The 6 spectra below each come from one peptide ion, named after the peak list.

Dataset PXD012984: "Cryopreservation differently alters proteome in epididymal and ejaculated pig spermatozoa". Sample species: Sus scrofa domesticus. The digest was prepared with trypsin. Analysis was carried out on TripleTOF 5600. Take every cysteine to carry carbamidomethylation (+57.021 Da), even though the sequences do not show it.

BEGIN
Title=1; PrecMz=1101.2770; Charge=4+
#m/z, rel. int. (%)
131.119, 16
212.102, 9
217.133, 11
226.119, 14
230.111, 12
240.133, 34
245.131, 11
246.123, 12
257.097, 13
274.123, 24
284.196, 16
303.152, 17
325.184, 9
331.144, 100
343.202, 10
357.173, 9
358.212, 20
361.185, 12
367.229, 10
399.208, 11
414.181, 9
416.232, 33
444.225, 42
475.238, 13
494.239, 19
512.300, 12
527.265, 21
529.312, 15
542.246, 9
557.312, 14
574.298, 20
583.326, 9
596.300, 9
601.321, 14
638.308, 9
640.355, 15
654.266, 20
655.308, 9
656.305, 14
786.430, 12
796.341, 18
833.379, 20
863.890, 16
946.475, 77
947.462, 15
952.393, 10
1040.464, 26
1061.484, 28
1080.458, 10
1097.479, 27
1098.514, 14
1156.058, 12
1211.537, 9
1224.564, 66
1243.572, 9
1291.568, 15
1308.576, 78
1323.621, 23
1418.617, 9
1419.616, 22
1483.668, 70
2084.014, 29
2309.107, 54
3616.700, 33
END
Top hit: LCGILTQPNGPFAACHGALDPQPFLKDCVYDLCVVNGER 90%
Cleavages seen: 16 of 38; Species: Sus scrofa
Annotated peaks: y3 (361.185), y5 (574.298), y7 (833.379), y8 (946.475), y9 (1061.484), y10 (1224.564), y11 (1323.621), y12 (1483.668), y14++ (863.890), y17 (2084.014), y19 (2309.107), y32 (3616.700), b2 (274.123), b3 (331.144), b4 (444.225), b5 (557.312), b7 (786.430), b6-H2O (640.355), a2 (246.123), a3 (303.152), a4 (416.232), internal PN (212.102), internal QP (226.119), internal GIL (284.196), internal PFL (358.212), internal PQPFL (583.326)

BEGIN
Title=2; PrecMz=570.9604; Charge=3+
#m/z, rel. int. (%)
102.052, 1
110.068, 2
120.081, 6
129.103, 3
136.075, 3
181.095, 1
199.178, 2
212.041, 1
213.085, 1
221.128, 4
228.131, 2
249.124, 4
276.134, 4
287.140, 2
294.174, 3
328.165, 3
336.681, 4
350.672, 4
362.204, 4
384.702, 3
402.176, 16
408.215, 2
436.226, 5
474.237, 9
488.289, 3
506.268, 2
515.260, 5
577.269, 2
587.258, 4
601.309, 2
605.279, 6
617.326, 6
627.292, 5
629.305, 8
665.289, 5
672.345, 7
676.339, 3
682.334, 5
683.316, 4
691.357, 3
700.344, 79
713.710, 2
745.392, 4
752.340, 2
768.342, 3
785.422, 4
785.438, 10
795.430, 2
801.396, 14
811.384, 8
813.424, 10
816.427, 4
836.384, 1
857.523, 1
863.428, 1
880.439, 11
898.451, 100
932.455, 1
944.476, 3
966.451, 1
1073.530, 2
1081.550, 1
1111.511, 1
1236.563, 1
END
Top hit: TYHINAIPTFQMFK 99%
Cleavages seen: 7 of 13; Species: Sus scrofa
Annotated peaks: y6 (801.396), y7 (898.451), b3 (402.176), b4 (515.260), b5 (629.305), b6 (700.344), b6++ (350.672), b7 (813.424), b9++ (506.268), y1-H2O (129.103), y7-H2O (880.439), b6-H2O (682.334), b6-NH3 (683.316), a5 (601.309), a6 (672.345), internal TF-CO (221.128), internal TF (249.124), internal FQ (276.134), internal PTFQ (474.237), internal PTFQM (605.279), internal PTFQMF (752.340), Imm-H (110.068), Imm-F (120.081), Imm-Y (136.075)

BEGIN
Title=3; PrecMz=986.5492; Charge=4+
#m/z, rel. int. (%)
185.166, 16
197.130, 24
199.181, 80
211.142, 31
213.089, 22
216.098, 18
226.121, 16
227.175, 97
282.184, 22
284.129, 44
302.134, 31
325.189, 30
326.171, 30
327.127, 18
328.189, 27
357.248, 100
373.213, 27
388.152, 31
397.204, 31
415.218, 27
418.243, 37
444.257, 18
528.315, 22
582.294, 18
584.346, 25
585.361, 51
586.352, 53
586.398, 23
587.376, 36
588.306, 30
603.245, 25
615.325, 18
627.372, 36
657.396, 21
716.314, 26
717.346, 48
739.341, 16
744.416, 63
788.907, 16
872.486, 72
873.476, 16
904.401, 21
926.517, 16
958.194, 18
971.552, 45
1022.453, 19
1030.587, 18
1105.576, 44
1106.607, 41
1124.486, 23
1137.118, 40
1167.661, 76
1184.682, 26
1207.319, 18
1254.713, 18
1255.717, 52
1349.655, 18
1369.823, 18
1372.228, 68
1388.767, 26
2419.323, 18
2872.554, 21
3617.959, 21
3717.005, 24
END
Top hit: LLVDSVLQGFKPQVFPDAYRLEFIPVVGASATGAPLK 90%
Cleavages seen: 13 of 36
Annotated peaks: y3 (357.248), y6 (586.352), y7 (657.396), y8 (744.416), y10 (872.486), y11 (971.552), y13 (1167.661), y13++ (584.346), y20++ (1030.587), y23 (2419.323), y26++ (1372.228), y34 (3617.959), y35 (3717.005), b2 (227.175), b6 (627.372), b24++ (1388.767), a2 (199.181), internal PV (197.130), internal IP (211.142), internal PD (213.089), internal GAS (216.098), internal PQ (226.121), internal VDS (302.134), internal PQV (325.189), internal LVD (328.189), internal LVDS (415.218)

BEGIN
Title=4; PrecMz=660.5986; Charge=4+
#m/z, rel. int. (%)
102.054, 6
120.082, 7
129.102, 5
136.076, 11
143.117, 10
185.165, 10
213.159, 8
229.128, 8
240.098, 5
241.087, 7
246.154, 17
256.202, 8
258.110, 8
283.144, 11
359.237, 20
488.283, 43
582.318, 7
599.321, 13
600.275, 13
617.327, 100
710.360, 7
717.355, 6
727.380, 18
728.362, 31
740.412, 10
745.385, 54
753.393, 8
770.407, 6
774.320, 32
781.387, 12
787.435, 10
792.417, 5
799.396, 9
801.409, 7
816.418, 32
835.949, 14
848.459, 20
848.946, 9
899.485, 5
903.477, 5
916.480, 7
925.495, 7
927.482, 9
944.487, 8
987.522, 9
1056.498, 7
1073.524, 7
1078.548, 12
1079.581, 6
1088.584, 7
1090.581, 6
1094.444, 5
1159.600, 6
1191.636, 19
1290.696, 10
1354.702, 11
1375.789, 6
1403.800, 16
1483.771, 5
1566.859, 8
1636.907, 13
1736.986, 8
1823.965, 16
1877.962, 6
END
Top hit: VLTSERDKTFLLYEQAQEEIAR 99%
Cleavages seen: 12 of 21; Species: Sus scrofa
Annotated peaks: y2 (246.154), y3 (359.237), y4 (488.283), y5 (617.327), y6 (745.385), y7 (816.418), y8 (944.487), y9 (1073.524), b2 (213.159), b7 (801.409), b11 (1290.696), b12 (1403.800), b13 (1566.859), b14++ (848.459), b15 (1823.965), y2-NH3 (229.128), y5-H2O (599.321), y6-H2O (727.380), y6-NH3 (728.362), y7-NH3 (799.396), y9-NH3 (1056.498), b10-H2O (1159.600), b15-H2O++ (903.477), b16-NH3 (1877.962), a2 (185.165), a12 (1375.789), internal EQ-H2O (240.098), internal EQ (258.110), Imm-E (102.054), Imm-F (120.082), Imm-Y (136.076)

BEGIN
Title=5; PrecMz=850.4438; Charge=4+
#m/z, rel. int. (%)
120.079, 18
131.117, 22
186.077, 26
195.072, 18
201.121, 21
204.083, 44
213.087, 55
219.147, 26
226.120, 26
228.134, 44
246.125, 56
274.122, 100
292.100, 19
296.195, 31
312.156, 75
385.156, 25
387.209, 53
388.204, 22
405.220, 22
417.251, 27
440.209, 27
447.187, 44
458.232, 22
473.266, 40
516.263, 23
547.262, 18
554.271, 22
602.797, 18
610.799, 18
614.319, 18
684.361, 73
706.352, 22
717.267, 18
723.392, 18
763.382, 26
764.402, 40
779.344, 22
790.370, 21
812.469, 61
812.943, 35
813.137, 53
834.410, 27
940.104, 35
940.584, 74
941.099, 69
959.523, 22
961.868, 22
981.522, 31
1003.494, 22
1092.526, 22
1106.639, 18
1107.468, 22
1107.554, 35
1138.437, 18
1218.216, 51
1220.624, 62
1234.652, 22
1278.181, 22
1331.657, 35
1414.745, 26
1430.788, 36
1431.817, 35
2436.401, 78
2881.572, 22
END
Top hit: ETVQLCLSTVFRDQPPPPLNFFKPNPTQK 90%
Cleavages seen: 11 of 28; Species: Sus scrofa
Annotated peaks: y4 (473.266), y6 (684.361), y7 (812.469), y8 (959.523), y10 (1220.624), y12 (1430.788), y14++ (812.943), y21++ (1234.652), y22++ (1278.181), y24++ (1414.745), b4 (458.232), y4-H2O++ (228.134), b2-H2O (213.087), b3-H2O (312.156), b4-H2O (440.209), internal FRDQ (547.262), Imm-F (120.079)

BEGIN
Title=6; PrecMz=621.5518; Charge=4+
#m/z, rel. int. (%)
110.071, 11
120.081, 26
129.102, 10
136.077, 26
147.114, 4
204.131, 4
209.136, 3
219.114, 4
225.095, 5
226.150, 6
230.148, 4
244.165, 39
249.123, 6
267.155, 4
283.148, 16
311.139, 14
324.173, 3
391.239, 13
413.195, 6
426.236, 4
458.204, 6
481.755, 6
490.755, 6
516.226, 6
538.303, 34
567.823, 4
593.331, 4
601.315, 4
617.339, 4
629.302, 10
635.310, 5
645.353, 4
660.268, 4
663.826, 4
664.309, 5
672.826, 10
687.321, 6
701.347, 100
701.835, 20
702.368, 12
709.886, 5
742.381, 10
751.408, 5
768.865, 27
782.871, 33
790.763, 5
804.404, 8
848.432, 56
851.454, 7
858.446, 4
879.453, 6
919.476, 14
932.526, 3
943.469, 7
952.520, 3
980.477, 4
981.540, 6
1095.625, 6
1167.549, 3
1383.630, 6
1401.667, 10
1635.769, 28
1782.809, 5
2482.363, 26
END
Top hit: YASHGLLHTYGSGGYAFYFFPK 99%
Cleavages seen: 14 of 21
Annotated peaks: y1 (147.114), y2 (244.165), y3 (391.239), y4 (538.303), y6 (848.432), y7 (919.476), b5 (516.226), b6 (629.302), b7 (742.381), b8 (879.453), b9 (980.477), b9++ (490.755), b13++ (672.826), b14 (1401.667), b14++ (701.347), b15++ (782.871), b16 (1635.769), b17 (1782.809), y1-H2O (129.102), b9-H2O++ (481.755), b12-H2O++ (635.310), b13-H2O++ (663.826), b14-H2O (1383.630), a6 (601.315), a8 (851.454), internal AF (219.114), internal FY-CO (283.148), internal FY (311.139), Imm-H (110.071), Imm-F (120.081), Imm-Y (136.077)